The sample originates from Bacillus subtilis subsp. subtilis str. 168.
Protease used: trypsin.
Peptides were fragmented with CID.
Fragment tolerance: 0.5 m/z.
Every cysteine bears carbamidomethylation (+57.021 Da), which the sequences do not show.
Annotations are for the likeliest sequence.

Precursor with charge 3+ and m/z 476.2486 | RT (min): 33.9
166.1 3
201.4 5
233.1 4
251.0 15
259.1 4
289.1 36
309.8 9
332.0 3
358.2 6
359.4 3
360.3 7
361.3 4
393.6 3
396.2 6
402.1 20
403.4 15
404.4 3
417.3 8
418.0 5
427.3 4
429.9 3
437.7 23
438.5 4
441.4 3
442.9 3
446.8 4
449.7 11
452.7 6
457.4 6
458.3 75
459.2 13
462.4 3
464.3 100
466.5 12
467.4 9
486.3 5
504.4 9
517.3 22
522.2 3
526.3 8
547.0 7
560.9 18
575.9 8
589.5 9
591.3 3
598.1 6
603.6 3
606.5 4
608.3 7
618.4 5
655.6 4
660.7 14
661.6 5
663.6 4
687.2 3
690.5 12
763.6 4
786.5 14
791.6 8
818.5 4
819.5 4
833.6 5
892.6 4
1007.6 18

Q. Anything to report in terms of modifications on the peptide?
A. No modification to report.

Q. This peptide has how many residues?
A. Its length is 13 residues.

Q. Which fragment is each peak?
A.
ion	m/z
y3+	289.1
y4+	402.1
y5+	517.3
y6++	309.8
y7++	360.3
y9++	462.4
y10++	526.3
y11++	575.9
b3-H2O+	358.2
b4-H2O+	486.3
b10-H2O++	560.9
b11-H2O++	589.5
b4+ or b9-H2O++	504.4

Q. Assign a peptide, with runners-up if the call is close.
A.
* EFVKGFTTDIGGR	99%

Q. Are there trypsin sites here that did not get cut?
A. The chain stayed uncut after K4, which makes 1.

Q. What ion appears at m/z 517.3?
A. m/z 517.3 is labelled y5+, which refers to the last 5 residues (DIGGR), charge 1+.